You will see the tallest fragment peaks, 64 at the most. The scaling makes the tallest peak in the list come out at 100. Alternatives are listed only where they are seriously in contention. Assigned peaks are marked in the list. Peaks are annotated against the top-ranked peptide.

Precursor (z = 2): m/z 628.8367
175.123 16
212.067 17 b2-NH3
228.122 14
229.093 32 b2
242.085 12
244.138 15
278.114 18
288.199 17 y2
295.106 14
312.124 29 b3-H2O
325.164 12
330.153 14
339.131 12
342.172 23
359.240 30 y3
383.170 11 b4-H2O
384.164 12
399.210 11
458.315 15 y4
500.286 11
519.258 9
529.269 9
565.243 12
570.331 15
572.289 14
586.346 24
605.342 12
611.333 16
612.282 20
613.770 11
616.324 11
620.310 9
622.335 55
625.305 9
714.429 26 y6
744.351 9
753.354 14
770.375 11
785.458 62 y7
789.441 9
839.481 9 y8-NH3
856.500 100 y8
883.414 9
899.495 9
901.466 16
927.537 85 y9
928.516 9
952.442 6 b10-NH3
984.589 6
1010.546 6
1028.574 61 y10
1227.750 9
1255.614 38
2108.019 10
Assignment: NNTAAAQQVAIR
Match confidence: 99%
Modifications: none; Formula: C51H89N19O18; Monoisotopic mass: 1255.6633 Da; Precursor error: -3.5 ppm; Cleavages seen: 8 of 11; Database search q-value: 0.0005; Order not fixed by the main ion series: I11-R12

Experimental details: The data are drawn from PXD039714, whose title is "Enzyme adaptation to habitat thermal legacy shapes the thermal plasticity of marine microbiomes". Sample details: organism: marine sediment microbial community; material: marine sediment proteome. Protein digestion was performed with trypsin. Instrument = TripleTOF 5600.